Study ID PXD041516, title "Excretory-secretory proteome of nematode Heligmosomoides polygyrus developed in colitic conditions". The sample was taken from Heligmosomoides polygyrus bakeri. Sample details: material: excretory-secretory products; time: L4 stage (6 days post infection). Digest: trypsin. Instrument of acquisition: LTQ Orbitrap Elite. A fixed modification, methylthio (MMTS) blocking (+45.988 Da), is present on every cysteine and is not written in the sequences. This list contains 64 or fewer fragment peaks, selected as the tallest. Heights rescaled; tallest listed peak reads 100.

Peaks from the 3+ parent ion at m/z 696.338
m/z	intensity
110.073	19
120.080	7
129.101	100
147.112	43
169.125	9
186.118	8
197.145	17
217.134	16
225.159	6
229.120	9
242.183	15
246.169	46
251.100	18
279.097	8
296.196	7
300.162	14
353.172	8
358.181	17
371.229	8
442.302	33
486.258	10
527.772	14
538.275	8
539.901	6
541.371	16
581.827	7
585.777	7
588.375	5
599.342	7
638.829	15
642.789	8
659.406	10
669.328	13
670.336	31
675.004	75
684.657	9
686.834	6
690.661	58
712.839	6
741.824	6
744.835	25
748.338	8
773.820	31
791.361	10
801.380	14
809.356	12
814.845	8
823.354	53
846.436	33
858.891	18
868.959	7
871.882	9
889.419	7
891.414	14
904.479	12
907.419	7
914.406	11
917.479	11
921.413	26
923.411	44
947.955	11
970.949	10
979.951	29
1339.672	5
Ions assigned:
147.112  y1
442.302  y4
541.371  y5
917.479  y8
527.772  y9(2+)
1339.672  y12
670.336  y12(2+)
744.835  y13(2+)
801.380  y14(2+)
858.891  y15(2+)
923.411  y16(2+)
979.951  y17(2+)
242.183  b2
371.229  b3
186.118  b3(2+)
486.258  b4
599.342  b5
748.338  b6
642.789  b11(2+)
773.820  b13(2+)
823.354  b14(2+)
871.882  b15(2+)
921.413  b16(2+)
970.949  b17(2+)
129.101  y1-H2O
712.839  y13-CH4SO(2+)
891.414  y16-CH4SO(2+)
947.955  y17-CH4SO(2+)
225.159  b2-NH3
914.406  b8-H2O
814.845  b14-NH3(2+)
675.004  precursor-CH4SO(3+)
690.661  precursor-NH3(3+)
229.120  int DI
296.196  int VPV
110.073  imm. H
Likeliest peptide: KLEDICPSTHNM[+15.9949]DVPVVK
Confidence in the match: 99%
Monoisotopic mass: 2085.9897 Da | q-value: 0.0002 | Species: Heligmosomoides polygyrus | Precursor neutral mass: 2085.992 Da | Order taken from the database: P7-T9, M12-D13